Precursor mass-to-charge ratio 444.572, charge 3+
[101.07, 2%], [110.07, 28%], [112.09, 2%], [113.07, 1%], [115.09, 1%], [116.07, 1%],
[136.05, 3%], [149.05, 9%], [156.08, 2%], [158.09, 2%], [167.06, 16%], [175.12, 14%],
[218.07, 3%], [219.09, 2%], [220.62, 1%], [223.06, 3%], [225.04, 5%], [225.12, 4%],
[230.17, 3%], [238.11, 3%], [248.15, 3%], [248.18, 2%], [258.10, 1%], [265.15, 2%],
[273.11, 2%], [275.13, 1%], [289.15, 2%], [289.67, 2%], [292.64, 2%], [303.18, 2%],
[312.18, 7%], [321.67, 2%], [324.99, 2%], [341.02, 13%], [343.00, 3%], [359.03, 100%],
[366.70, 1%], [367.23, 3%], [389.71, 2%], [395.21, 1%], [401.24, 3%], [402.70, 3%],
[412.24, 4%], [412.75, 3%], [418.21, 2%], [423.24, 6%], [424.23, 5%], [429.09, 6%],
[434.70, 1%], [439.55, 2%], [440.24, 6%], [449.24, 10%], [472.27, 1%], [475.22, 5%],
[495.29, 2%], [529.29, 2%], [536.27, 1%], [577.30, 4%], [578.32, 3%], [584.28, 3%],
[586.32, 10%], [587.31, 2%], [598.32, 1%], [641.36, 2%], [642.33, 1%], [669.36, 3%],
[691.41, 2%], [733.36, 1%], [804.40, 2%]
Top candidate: [TMT6plex]-HQM[Oxidation]IHHQR, 99%
Chemical formula: C53[13C]4H91N20[15N]O14S | Backbone bonds with an ion: 7 of 7 | Protein match: YLP motif-containing protein 1 (Ylpm1, P0CB49) | Neutral mass: 1330.694 Da | Residues the ladder does not order: none
Marked peaks: imm. H 110.07; y1 175.12; p-CH4SO 3+ 423.24; y3 440.24; y4 577.30; whole tag 230.17; b1 367.23; b2 2+ 248.15; imm. R-NH3 112.09; b3 2+ 321.67; y2 303.18; b2 495.29; imm. Q 101.07; y1-NH3 158.09; y4 2+ 289.15; b4-CH4SO 691.41; y3 2+ 220.62

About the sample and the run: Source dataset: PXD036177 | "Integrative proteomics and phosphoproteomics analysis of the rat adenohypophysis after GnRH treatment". The sample was obtained from Rattus norvegicus. Digestion enzyme: trypsin. Fragmentation: HCD; instrument: Q Exactive HF.